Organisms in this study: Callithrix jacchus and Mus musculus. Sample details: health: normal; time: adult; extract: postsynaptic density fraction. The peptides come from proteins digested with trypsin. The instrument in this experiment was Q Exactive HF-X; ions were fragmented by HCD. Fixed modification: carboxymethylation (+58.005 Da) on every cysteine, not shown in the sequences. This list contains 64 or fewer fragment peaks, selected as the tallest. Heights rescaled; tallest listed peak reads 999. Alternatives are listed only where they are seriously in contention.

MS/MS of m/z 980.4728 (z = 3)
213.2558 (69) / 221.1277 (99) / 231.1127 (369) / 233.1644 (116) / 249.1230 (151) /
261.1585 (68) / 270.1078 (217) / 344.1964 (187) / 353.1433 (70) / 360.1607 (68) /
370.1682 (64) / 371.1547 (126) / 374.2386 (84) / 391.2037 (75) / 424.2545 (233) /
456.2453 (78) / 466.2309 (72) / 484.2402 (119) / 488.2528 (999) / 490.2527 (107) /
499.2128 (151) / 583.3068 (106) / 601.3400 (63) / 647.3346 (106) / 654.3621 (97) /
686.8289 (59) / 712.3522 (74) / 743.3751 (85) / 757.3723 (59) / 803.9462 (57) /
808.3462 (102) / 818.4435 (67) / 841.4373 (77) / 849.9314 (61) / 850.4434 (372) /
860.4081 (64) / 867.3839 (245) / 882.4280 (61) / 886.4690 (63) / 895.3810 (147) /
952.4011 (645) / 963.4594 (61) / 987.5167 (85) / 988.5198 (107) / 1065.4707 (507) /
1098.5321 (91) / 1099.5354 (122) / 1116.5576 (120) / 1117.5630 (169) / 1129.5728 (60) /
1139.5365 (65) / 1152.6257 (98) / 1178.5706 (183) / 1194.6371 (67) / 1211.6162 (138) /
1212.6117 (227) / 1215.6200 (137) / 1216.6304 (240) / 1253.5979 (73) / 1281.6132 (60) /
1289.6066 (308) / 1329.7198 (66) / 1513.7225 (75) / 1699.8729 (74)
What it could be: {"FTLPGSGAEGPTKQENFILGSCGTDQVK": 0.90}
PTMs: only the fixed ones; Calculated mass: 2938.4019 Da; Mass error: -1.8 ppm; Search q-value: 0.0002; From protein: Protein rogdi homolog (ROGDI, U3BVX9); Location: 45-72; Measured neutral mass: 2938.397 Da
Peak labels:
213.2558 (69) [?] / 221.1277 (99) [a2] / 231.1127 (369) [b2-H2O] / 233.1644 (116) [?] / 249.1230 (151) [b2] /
261.1585 (68) [?] / 270.1078 (217) [?] / 344.1964 (187) [b3-H2O] / 353.1433 (70) [?] / 360.1607 (68) [?] /
370.1682 (64) [internal PGSGA] / 371.1547 (126) [?] / 374.2386 (84) [y3] / 391.2037 (75) [?] / 424.2545 (233) [?] /
456.2453 (78) [?] / 466.2309 (72) [?] / 484.2402 (119) [?] / 488.2528 (999) [?] / 490.2527 (107) [?] /
499.2128 (151) [internal PGSGAE] / 583.3068 (106) [?] / 601.3400 (63) [?] / 647.3346 (106) [y6] / 654.3621 (97) [?] /
686.8289 (59) [?] / 712.3522 (74) [?] / 743.3751 (85) [?] / 757.3723 (59) [?] / 803.9462 (57) [?] /
808.3462 (102) [y7] / 818.4435 (67) [?] / 841.4373 (77) [?] / 849.9314 (61) [?] / 850.4434 (372) [?] /
860.4081 (64) [b9] / 867.3839 (245) [?] / 882.4280 (61) [?] / 886.4690 (63) [?] / 895.3810 (147) [y8] /
952.4011 (645) [y9] / 963.4594 (61) [y17++] / 987.5167 (85) [?] / 988.5198 (107) [?] / 1065.4707 (507) [?] /
1098.5321 (91) [?] / 1099.5354 (122) [?] / 1116.5576 (120) [?] / 1117.5630 (169) [?] / 1129.5728 (60) [?] /
1139.5365 (65) [?] / 1152.6257 (98) [?] / 1178.5706 (183) [y11] / 1194.6371 (67) [?] / 1211.6162 (138) [?] /
1212.6117 (227) [?] / 1215.6200 (137) [?] / 1216.6304 (240) [?] / 1253.5979 (73) [?] / 1281.6132 (60) [?] /
1289.6066 (308) [y25++] / 1329.7198 (66) [?] / 1513.7225 (75) [?] / 1699.8729 (74) [?]